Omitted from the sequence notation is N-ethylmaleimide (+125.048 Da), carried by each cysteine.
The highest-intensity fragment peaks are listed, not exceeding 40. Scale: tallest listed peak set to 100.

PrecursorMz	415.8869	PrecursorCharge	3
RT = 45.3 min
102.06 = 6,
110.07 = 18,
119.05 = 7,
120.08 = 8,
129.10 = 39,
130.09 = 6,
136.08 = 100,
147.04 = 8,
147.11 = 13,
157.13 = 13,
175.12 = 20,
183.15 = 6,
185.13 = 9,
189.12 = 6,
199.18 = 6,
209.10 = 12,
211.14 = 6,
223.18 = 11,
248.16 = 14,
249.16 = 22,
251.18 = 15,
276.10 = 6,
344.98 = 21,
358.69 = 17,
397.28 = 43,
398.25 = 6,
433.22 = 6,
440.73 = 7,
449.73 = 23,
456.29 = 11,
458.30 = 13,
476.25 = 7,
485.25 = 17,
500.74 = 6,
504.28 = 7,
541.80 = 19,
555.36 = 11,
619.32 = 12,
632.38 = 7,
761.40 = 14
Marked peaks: 147.11 y1 +K | 248.16 y2 +T | 458.30 y4 +PI | 761.40 y7 +SSE | 449.73 y8^2 +H | 541.80 y10^2 +LA | 485.25 b4 | 129.10 y1-H2O | 130.09 y1-NH3 | 440.73 y8-H2O^2 | 476.25 y9-H2O^2 | 249.16 a2 | 157.13 internal LA-CO | 183.15 internal PI-CO | 185.13 internal LA | 209.10 internal AH | 211.14 internal PI | 102.06 imm. E | 110.07 imm. H | 136.08 imm. Y
Best match: YLAHSSEPITK (very high, 99%)
Modified residues: none
Chemical formula: C56H88N14O18
Precursor error: -1.0 ppm
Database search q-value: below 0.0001
Organism: Drosophila melanogaster
Measured neutral mass: 1244.639 Da

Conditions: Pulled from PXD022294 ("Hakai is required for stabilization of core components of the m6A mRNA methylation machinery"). Organism(s): Drosophila melanogaster. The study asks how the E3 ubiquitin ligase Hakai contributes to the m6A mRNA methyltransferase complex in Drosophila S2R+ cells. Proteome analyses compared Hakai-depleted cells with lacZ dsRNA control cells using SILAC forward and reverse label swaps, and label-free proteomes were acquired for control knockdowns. Conditions of this sample: strain: S2R+; material: cells; genotype: control knockdown (lacZ dsRNA). Proteins were digested with trypsin. Fragmentation: HCD; instrument: Q Exactive Plus.